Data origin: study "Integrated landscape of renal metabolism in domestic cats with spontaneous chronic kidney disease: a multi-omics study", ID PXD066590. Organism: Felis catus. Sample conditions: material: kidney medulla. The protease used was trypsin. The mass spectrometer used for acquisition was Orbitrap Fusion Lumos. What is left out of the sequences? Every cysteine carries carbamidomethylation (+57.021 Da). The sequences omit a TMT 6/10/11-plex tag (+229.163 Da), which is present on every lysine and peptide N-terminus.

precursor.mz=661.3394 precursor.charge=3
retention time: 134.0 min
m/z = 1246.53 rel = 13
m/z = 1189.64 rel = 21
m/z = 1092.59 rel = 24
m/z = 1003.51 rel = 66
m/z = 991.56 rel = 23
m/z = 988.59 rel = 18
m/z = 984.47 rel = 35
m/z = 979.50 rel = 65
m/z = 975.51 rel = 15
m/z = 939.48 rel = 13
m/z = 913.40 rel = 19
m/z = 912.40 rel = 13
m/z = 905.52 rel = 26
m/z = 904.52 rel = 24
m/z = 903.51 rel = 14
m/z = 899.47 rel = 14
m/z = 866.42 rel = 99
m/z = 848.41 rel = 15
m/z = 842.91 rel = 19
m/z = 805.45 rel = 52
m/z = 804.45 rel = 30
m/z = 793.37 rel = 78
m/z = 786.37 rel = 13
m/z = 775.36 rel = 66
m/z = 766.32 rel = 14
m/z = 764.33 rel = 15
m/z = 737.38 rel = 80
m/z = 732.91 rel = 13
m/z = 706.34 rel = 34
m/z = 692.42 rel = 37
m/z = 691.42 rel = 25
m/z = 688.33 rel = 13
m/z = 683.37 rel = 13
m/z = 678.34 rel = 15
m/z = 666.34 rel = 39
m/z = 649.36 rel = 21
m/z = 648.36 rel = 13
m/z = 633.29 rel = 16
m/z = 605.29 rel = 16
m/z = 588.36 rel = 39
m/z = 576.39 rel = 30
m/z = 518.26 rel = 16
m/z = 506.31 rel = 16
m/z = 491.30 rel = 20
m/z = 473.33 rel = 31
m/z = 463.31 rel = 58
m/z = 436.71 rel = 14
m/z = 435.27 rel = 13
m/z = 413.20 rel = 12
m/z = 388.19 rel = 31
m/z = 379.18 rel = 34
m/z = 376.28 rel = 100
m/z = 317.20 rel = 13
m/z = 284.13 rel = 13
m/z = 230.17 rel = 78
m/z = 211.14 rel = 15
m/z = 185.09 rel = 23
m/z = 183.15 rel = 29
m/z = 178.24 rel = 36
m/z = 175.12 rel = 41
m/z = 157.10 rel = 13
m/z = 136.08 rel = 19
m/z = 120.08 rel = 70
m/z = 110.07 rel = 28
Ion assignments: 175.12 y1 +R; 435.27 y3 +FL; 506.31 y4 +A; 666.34 y5 +C; 737.38 y6 +A; 866.42 y7 +E; 979.50 y8 +L; 1092.59 y9 +L; 1189.64 y10 +P; 518.26 b2 +QC; 605.29 b3 +S; 706.34 b4 +T; 793.37 b5 +S; 1003.51 b7 +PL; 848.41 y7-H2O; 688.33 b4-H2O; 775.36 b5-H2O; 678.34 a4; 975.51 a7; 120.08 immonium F; 230.17 intact tag
First choice: QCSTSPLLEACAFLR, 99%
Modified residues: only the fixed ones | Cleavages seen: 12 of 14 | Protein's organism: Felis catus
Looks chimeric with: SPFSVGVSPSLDLSK (3+), giving 376.28 y1; 463.31 y2; 576.39 y3; 648.36 b4; 691.42 y4; 804.45 b6; 903.51 b7; 988.59 y7